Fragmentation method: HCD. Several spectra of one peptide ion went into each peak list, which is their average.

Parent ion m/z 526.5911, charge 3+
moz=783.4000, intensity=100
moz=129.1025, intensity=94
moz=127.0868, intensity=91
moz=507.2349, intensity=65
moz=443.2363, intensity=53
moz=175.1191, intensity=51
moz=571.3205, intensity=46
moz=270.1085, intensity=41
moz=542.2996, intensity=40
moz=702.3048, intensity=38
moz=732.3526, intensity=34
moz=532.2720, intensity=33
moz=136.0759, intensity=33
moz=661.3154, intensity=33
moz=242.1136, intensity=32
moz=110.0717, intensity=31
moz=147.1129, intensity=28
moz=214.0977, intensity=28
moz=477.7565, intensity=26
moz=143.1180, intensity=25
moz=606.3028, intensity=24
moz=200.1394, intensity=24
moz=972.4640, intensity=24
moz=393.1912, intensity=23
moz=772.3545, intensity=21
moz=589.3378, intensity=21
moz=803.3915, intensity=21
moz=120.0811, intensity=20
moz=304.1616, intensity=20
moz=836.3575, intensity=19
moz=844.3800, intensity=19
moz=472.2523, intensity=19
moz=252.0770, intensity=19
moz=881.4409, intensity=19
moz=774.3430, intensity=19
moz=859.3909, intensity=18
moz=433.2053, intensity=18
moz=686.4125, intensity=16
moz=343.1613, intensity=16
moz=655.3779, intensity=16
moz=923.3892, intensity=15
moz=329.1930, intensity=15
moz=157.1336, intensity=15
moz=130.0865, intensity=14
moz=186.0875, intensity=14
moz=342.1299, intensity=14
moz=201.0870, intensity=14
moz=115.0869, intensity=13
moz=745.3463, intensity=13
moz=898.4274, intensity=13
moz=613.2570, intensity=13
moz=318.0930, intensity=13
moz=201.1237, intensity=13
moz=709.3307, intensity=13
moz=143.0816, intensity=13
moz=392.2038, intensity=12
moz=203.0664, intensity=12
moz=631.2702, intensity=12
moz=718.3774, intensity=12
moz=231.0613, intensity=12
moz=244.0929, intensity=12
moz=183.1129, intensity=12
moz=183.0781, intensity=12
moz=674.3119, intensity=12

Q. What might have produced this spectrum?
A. AKVDQLSN[Deamidated]DVNAM[Oxidation]R, probability 99%

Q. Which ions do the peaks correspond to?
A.
ion	m/z
y1	175.12
b2-NH3	183.11
b2	200.14
internal SN[Deamidated]D	318.09
y3-CH4SO	329.19
internal VDQ	343.16
y3	393.19
y4-CH4SO	443.24
y4	507.23
y5-CH4SO	542.30
y5	606.30
b6	655.38
y13-NH3²⁺	745.35
y7-CH4SO	772.35
y7	836.36
y8-CH4SO	859.39
y8	923.39
b9	972.46

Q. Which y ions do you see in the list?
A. y1, y3, y4, y5, y7 and y8.

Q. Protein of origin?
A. Major outer membrane lipoprotein Lpp (lpp, P69776), residues 39 to 52.